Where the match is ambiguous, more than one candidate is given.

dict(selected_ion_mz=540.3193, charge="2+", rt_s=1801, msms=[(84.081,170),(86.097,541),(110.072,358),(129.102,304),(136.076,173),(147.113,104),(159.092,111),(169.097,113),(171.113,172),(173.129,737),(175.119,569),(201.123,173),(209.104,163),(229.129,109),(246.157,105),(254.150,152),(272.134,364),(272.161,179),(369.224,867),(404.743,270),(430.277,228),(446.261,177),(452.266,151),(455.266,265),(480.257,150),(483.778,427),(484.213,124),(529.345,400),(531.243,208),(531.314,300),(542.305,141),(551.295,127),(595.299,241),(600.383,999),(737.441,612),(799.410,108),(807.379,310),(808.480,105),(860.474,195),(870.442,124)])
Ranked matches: {"LGTAHAVLAAR": "almost certain, 99%"}
Mods: none; Theoretical neutral mass: 1078.6247 Da; Error: -0.6 ppm; Matched intensity: 65%; From protein: Bifunctional protein GlmU (glmU, A0A9W6LR61); Observed mass: 1078.624 Da; Order not shown by the fragments: L8-A9
Assigned peaks:
y(6): 600.383
y(7)(2+): 369.224
y(7): 737.441
y(1): 175.119
L/I immonium: 86.097
y(10)(2+): 483.778
y(5): 529.345
H immonium: 110.072
prec-H2O(2+): 531.314
y(8)(2+): 404.743
y(9)(2+): 455.266
y(4): 430.277
b(3): 272.161
y(9)-H2O(2+): 446.261
b(2): 171.113
int(AH): 209.104
b(3)-H2O: 254.150
b(5): 480.257
b(6): 551.295
y(2)-NH3: 229.129
y(8): 808.480
y(2): 246.157

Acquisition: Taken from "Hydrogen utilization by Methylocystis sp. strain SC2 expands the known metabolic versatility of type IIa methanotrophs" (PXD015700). Organism(s): Methylocystis hydrogenophila. The sample: strain: SC2; material: cells. The digest was prepared with trypsin. Recorded on Q Exactive.